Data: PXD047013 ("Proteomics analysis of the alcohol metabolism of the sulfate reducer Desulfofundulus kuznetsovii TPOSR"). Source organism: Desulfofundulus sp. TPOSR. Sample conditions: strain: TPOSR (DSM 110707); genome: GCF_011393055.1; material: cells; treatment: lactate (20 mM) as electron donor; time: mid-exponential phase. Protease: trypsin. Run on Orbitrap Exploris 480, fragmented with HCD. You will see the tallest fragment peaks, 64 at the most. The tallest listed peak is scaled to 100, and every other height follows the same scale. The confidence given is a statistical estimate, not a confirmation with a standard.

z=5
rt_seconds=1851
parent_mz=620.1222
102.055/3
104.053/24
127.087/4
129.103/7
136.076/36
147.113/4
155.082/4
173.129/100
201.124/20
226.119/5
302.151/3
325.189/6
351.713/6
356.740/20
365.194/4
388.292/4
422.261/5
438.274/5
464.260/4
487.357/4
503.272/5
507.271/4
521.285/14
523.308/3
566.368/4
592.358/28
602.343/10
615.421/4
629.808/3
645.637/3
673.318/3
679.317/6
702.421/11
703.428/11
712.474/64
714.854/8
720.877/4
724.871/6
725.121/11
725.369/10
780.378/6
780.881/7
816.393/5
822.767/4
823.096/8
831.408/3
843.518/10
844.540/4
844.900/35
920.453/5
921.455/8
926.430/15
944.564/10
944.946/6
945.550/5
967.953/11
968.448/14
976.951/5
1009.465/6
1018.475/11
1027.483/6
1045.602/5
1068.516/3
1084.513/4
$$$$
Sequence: SLGPFEPHRLHLDEMEYTTMPQVLKK (probable, 90%)
Modifications: none | Formula: C139H218N36O40S2 | Calculated monoisotopic mass: 3095.5572 Da | Share of listed intensity explained: 54% | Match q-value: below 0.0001 | Neutral mass: 3095.575 Da | Order not fixed by the main ion series: S1-L2, G3-E6, P7-Y17, L24-K25
Peak annotations: {"y1": 147.113, "y3": 388.292, "y4": 487.357, "y5": 615.421, "y6": 712.474, "y6(2+)": 356.740, "y7": 843.518, "y7(2+)": 422.261, "y8": 944.564, "y9": 1045.602, "y9(2+)": 523.308, "y20(3+)": 822.767, "b2": 201.124, "y1-H2O": 129.103, "a2": 173.129, "int GP-CO": 127.087, "int GP": 155.082, "int PQ": 226.119, "int GPF": 302.151, "int PQV": 325.189, "int PQVL": 438.274, "int PQVLK": 566.368, "imm(E)": 102.055, "imm(M)": 104.053, "imm(Y)": 136.076, "y20(3+) iso1": 823.096}